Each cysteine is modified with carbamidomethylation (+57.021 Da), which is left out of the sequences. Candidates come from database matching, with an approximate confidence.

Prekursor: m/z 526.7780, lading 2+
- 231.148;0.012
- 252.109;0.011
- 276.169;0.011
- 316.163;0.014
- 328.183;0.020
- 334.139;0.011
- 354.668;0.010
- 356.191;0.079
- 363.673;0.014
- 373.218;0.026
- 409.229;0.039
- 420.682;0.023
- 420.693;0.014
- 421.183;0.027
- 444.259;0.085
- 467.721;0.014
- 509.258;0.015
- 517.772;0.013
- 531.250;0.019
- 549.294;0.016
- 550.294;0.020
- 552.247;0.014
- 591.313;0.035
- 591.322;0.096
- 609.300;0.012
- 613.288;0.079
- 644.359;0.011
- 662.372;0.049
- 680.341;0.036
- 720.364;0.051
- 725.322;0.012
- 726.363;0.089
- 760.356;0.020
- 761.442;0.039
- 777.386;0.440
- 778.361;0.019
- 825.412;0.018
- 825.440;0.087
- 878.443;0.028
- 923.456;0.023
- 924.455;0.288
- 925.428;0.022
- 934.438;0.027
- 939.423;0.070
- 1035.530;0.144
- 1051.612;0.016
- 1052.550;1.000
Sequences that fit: {"KFGEFAPTR": 0.99}
Modified residues: none; Theoretical neutral mass: 1051.5451 Da; Precursor error: -3.4 ppm; Species: Caulobacter vibrioides; Precursor neutral mass: 1051.541 Da
Peak assignments:
* 276.169 = b2+
* 316.163 = b3-NH3+
* 334.139 = int. FGE
* 356.191 = y3-NH3+
* 373.218 = y3+
* 444.259 = y4+
* 517.772 = precursor-H2O++
* 591.322 = y5+
* 609.300 = b5+
* 680.341 = b6+
* 720.364 = y6+
* 760.356 = b7-NH3+
* 777.386 = b7+
* 878.443 = b8+
* 924.455 = y8+
* 1052.550 = precursor+

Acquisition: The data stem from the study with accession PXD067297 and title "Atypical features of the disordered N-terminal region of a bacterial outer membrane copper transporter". Source organism: Caulobacter vibrioides NA1000. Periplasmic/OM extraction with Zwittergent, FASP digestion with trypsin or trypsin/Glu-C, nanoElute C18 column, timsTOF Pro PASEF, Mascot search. Recorded for this sample: strain: NA1000; medium: PYE. Peptides were produced with trypsin as the protease. Mass spectrometer: timsTOF Pro.